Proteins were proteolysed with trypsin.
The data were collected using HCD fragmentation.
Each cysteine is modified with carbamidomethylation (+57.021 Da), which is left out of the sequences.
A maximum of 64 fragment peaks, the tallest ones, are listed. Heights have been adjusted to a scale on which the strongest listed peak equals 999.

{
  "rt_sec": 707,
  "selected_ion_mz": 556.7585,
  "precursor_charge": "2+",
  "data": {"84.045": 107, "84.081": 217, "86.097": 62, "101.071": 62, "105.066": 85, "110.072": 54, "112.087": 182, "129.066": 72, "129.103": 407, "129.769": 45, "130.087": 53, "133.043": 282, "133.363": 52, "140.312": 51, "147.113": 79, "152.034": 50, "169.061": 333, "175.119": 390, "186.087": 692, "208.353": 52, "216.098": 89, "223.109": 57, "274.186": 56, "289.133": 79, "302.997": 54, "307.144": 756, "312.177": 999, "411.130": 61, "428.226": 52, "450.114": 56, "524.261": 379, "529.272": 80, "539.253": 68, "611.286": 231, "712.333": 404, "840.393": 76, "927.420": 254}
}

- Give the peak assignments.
  175.119  y1 +R
312.177  y2 +H
524.261  y4 +PD
611.286  y5 +S
712.333  y6 +T
840.393  y7 +Q
927.420  y8 +S
186.087  b2 +GQ
169.061  b2-NH3
216.098  internal-QS
84.045  Imm-Q-NH3
101.071  Imm-Q
110.072  Imm-H
112.087  Imm-R-NH3

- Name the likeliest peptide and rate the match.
  GQSQTSPDHR 99%

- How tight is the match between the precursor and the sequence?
  The theoretical m/z is 556.7576, which gives an error of +1.6 ppm.

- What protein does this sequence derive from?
  Serine/arginine repetitive matrix protein 2 (SRRM2, Q9UQ35), residues 1059 to 1068.

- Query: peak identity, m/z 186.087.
  The identity of the m/z 186.087 peak is b2: the first 2 residues (GQ), charge 1+.